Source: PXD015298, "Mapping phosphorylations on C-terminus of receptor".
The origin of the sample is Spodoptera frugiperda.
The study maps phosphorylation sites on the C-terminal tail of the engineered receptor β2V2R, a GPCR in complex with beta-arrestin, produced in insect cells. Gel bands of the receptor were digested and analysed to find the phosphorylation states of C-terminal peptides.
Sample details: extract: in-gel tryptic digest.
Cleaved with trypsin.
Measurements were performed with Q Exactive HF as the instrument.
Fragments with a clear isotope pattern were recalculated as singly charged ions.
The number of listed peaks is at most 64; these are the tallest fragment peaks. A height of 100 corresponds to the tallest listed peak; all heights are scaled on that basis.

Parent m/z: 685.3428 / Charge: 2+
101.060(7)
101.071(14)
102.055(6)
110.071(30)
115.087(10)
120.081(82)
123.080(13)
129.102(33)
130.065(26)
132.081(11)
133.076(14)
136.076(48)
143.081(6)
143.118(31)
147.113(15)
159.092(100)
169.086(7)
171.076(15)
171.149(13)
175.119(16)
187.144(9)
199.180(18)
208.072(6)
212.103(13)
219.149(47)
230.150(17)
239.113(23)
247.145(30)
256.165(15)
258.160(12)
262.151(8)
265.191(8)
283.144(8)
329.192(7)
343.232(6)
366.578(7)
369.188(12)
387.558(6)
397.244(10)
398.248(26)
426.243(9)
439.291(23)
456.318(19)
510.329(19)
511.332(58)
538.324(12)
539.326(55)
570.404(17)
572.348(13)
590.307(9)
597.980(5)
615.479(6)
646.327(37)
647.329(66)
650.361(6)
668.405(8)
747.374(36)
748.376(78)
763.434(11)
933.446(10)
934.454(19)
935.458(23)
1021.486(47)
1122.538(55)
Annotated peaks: nothing assigned
Candidates: not identified
Measured neutral mass: 1368.671 Da